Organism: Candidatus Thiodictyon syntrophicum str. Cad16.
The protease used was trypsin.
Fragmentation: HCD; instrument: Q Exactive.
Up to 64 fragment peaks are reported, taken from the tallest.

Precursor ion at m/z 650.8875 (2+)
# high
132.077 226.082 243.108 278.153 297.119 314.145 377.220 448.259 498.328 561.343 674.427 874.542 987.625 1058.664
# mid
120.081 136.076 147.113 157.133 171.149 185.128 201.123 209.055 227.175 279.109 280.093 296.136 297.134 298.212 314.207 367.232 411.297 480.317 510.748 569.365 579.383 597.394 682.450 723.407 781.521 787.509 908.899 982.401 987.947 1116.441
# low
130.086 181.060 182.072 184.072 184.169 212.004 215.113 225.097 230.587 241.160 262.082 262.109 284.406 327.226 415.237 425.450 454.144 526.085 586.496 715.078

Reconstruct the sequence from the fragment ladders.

The precursor sits at m/z 650.8875 with charge 2+, so the neutral mass is 1299.760 Da.

y ladder, read from the C-terminal end, beginning with water plus a proton (19.018):
y1 147.113: +128.095 = K
y2 278.153: +131.040 = M
y3 377.220: +99.067 = V
y4 448.259: +71.039 = A
y5 561.343: +113.084 = L/I
y6 674.427: +113.084 = L/I
y7 787.509: +113.082 = L/I
y8 874.542: +87.033 = S
y9 987.625: +113.083 = L/I
y10 1058.664: +71.039 = A
From the last y ion to the whole peptide (MH+): 242.10 = a gap, perhaps N + Q

b ladder as read from the N-terminus, with a proton (1.007) as the base:
b2 243.108: +242.101 = a gap, perhaps N + Q
b3 314.145: +71.037 = A

Putting the steps together: {242.101}ALSLLLAVMK. This is not a full sequence. Mass does not tell L from I, so L stands for either.

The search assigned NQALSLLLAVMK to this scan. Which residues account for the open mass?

NQ accounts for the 242.101 gap (calc. 242.102).
Whole peptide: calculated 1299.758 Da, measured 1299.760.

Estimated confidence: very strong, 99%
Labelled peaks:
243.108,b2
314.145,b3
874.542,y8
226.082,b2-NH3
1058.664,y10
987.625,y9
448.259,y4
297.119,b3-NH3
278.153,y2
674.427,y6
561.343,y5
377.220,y3
314.207,int LSL
787.509,y7
147.113,y1
201.123,int LS
296.136,b3-H2O
227.175,int LL
298.212,int LLA
185.128,int AL
723.407,b7-NH3
157.133,int AL-CO
411.297,int LLLA
215.113,a2
415.237,int LAVM
130.086,y1-NH3
225.097,b2-H2O